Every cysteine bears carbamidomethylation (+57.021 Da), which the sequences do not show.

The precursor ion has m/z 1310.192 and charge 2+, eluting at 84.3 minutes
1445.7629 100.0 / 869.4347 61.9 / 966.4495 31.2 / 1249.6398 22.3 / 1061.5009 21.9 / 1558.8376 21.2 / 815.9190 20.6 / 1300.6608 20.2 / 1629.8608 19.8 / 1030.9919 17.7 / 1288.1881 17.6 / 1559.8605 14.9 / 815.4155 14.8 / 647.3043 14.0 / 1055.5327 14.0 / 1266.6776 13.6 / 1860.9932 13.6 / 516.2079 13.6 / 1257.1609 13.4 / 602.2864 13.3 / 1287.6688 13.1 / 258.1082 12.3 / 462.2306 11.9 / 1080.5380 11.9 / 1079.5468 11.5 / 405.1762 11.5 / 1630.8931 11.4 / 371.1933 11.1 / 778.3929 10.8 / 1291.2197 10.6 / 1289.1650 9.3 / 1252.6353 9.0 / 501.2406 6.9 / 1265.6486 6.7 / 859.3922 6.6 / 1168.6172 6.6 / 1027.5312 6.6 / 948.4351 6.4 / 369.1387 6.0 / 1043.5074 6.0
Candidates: {"IEQEFLTEALPVGLIGMNCILMK": "very likely, 90%"}
Modifications: only the fixed ones
Formula: C117H195N27O34S3
Theoretical neutral mass: 2618.3522 Da
Bond coverage: 9 of 22
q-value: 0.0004
Protein's organism: Homo sapiens
Marked peaks:
1445.7629 100.0 "y(13)" / 869.4347 61.9 "n/a" / 966.4495 31.2 "y(8)" / 1249.6398 22.3 "y(11)" / 1061.5009 21.9 "b(9)" / 1558.8376 21.2 "y(14)" / 815.9190 20.6 "n/a" / 1300.6608 20.2 "n/a" / 1629.8608 19.8 "y(15)" / 1030.9919 17.7 "n/a" / 1288.1881 17.6 "n/a" / 1559.8605 14.9 "n/a" / 815.4155 14.8 "n/a" / 647.3043 14.0 "b(5)" / 1055.5327 14.0 "n/a" / 1266.6776 13.6 "n/a" / 1860.9932 13.6 "n/a" / 516.2079 13.6 "n/a" / 1257.1609 13.4 "n/a" / 602.2864 13.3 "n/a" / 1287.6688 13.1 "n/a" / 258.1082 12.3 "int EQ" / 462.2306 11.9 "n/a" / 1080.5380 11.9 "n/a" / 1079.5468 11.5 "y(9)" / 405.1762 11.5 "int QEF" / 1630.8931 11.4 "n/a" / 371.1933 11.1 "b(3)" / 778.3929 10.8 "y(6)" / 1291.2197 10.6 "n/a" / 1289.1650 9.3 "n/a" / 1252.6353 9.0 "n/a" / 501.2406 6.9 "n/a" / 1265.6486 6.7 "n/a" / 859.3922 6.6 "n/a" / 1168.6172 6.6 "n/a" / 1027.5312 6.6 "n/a" / 948.4351 6.4 "n/a" / 369.1387 6.0 "n/a" / 1043.5074 6.0 "b(9)-H2O"

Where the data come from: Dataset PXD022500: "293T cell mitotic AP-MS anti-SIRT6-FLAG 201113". The sample analysed here came from Homo sapiens. Sample conditions: strain: HEK293T; material: cells; treatment: paclitaxel (mitotic arrest); time: mitosis; medium: DMEM with 10% fetal bovine serum; extract: anti-FLAG immunoprecipitation, in-gel digest. The protein sample was treated with trypsin for digestion. Recorded with HCD fragmentation (instrument: Q Exactive HF).